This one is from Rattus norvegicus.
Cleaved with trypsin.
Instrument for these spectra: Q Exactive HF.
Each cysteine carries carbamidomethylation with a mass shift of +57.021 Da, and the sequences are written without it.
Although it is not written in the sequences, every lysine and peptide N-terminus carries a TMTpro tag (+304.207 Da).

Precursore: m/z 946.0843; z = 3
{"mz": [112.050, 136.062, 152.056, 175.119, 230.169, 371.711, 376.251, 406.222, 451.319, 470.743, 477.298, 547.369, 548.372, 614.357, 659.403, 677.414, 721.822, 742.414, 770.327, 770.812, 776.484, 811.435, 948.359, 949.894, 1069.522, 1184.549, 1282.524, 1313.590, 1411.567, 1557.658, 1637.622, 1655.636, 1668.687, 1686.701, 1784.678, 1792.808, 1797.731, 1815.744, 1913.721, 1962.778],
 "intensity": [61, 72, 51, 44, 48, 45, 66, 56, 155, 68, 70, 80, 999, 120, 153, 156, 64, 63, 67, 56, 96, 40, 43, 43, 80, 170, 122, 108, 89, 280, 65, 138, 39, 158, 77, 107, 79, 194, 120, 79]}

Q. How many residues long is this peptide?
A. 18 amino acid residues.

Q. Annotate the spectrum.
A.
- b4++, 371.711
- b1+, 376.251
- b5-H3PO4++, 406.222
- y1+, 451.319
- b6-H3PO4++, 470.743
- b2+, 477.298
- y2+, 548.372
- b3+, 614.357
- y3-H2O+, 659.403
- y3+, 677.414
- b10-H3PO4++, 721.822
- b4+, 742.414
- b10++, 770.812
- y4+, 776.484
- b5-H3PO4+, 811.435
- b13-H2O++, 948.359
- b7-H3PO4+, 1069.522
- b8-H3PO4+, 1184.549
- b8+, 1282.524
- b9-H3PO4+, 1313.590
- b9+, 1411.567
- b11-H3PO4+, 1557.658
- b11-H2O+, 1637.622
- b11+, 1655.636
- b12-H3PO4+, 1686.701
- b12+, 1784.678
- b13-H3PO4+, 1815.744
- b13+, 1913.721
- b14-H3PO4+, 1962.778

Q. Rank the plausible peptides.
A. ATHQS[+79.9663]EEDEEDEEM[+15.9949]VEPK, 0.99

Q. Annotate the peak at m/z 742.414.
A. m/z 742.414 is b4+: the first 4 residues (ATHQ), charge 1+.

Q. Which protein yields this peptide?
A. Cytoplasmic dynein 1 intermediate chain 1 (Dync1i1, Q63100), residues 173 to 190; number of other genes with the same peptide: 1.

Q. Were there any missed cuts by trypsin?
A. None present.

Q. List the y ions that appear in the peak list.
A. y1, y2, y3 and y4.